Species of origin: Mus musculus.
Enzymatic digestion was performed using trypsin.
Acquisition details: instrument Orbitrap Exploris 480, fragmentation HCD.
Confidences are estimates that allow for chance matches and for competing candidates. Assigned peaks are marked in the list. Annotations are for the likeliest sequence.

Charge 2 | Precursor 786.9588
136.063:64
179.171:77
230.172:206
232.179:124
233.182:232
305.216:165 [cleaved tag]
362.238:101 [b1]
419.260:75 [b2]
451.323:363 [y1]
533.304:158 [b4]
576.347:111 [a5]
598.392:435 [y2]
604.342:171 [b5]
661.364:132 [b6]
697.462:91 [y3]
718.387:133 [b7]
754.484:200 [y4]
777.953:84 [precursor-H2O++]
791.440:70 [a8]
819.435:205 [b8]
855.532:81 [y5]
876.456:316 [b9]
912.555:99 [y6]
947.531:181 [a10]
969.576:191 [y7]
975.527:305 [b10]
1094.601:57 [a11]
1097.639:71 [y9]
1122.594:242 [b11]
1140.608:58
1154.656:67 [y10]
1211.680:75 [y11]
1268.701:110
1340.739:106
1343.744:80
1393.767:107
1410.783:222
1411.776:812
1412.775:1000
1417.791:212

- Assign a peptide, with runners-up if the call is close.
  (tmtpro)-GGGGAGGTGVFK(tmtpro) (prob. 0.99)

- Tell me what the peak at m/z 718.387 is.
  m/z 718.387 represents b7, namely the first 7 residues (GGGGAGG), charge 1+.

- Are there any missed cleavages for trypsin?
  No, none.

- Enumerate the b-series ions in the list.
  b1, b2, b4, b5, b6, b7, b8, b9, b10 and b11.

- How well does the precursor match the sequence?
  +7.2 ppm, based on a calculated m/z of 786.9531.